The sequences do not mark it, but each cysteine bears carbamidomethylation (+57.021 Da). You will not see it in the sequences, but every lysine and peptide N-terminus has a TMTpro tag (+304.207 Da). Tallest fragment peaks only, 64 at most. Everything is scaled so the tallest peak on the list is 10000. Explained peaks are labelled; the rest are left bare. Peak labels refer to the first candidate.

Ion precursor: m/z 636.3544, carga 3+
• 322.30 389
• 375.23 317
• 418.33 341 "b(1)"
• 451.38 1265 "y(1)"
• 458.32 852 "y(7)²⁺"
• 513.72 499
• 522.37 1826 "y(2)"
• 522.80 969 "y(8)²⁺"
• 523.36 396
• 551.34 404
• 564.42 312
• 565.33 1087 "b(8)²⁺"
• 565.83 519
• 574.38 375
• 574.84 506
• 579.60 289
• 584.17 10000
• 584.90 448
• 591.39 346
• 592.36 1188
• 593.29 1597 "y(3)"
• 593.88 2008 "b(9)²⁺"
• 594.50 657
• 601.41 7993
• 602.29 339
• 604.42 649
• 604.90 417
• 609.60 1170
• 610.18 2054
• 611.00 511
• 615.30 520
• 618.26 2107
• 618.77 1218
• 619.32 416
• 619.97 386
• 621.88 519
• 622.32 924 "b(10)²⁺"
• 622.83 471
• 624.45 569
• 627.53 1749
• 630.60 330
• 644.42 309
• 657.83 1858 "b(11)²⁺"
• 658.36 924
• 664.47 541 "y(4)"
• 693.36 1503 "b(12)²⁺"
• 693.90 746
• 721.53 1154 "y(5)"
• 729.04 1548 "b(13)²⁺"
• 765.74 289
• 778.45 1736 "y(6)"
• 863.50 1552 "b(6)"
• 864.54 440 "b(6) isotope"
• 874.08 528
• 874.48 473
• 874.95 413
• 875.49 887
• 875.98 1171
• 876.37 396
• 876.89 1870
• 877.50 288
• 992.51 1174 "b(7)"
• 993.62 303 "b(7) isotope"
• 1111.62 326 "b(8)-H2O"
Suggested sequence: LTAASDEHGGAAAK
Confidence: 0.99
Other candidates: none
Elemental formula: C69[13C]14H137N19[15N]4O27
Calculated mass: 1906.0405 Da
Explained intensity: 33%
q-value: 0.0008
Measured neutral mass: 1906.041 Da
Order not fixed by the main ion series: T2-D6

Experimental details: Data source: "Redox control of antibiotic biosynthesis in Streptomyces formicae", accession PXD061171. In terms of species, the sample is from Streptomyces formicae. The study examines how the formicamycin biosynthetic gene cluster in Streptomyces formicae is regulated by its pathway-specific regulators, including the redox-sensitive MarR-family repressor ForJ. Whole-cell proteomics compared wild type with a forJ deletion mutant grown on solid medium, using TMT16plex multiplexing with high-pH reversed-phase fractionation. The sample: material: whole-cell biomass; medium: SFM agar; time: 5 days growth. The digesting enzyme was trypsin. The fragmentation method was CID, and the measurements were made on Orbitrap Eclipse. Fragment masses are of low resolution, good to about 0.5 m/z.